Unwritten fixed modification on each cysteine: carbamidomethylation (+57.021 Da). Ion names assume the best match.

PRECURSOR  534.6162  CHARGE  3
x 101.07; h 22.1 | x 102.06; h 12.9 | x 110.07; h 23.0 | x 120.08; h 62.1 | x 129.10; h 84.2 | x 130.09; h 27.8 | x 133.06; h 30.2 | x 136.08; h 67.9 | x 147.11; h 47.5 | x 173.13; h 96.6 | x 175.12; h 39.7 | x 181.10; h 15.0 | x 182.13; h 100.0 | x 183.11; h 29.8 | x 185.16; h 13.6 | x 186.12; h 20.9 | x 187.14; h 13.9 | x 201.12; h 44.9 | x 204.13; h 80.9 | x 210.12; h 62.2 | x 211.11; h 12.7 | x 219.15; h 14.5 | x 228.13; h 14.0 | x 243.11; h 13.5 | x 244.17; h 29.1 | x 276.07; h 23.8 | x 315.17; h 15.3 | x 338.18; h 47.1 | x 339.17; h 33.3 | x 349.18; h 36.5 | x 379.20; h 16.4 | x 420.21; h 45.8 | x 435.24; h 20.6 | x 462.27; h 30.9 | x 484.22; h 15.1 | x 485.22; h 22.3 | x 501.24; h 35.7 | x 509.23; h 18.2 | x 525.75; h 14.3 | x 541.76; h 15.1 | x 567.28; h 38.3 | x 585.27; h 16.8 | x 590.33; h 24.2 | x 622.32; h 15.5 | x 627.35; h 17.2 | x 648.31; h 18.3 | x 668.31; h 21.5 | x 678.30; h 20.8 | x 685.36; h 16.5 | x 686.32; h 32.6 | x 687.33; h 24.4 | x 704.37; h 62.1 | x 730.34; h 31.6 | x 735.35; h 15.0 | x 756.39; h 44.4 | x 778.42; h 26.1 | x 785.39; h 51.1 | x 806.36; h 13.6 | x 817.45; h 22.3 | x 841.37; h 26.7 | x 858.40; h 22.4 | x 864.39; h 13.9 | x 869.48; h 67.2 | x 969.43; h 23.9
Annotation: 175.12 = y1 +R | 349.18 = y3 +SS | 462.27 = y4 +I | 590.33 = y5 +Q | 704.37 = y6 +N | 817.45 = y7 +I | 585.27 = b6 | 686.32 = b7 +T | 785.39 = b8 +V | 622.32 = y11-17^2+ | 668.31 = b7-18 | 101.07 = a2
Suggested sequence: AGGRQDTVINQISSR [very high]
Chemical formula: C64H112N24O24; Theoretical neutral mass: 1600.8281 Da; Mass error: -0.8 ppm; Intensity explained: 18%; Bond coverage: 8 of 14; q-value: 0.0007; Source protein: Uncharacterized protein (DPMN_000644, A0A9D4RQ45)
Another precursor seems to contribute: DCFVIYQGHHGDR [z=3] - 276.07 = b2 | 484.22 = y4 | 678.30 = y6 | 806.36 = y7 | 969.43 = y8

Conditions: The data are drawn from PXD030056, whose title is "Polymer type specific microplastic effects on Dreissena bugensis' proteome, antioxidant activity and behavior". Material from Dreissena rostriformis bugensis was analysed. Sample conditions: material: digestive gland. The protease here was trypsin. Recorded on Q Exactive HF-X.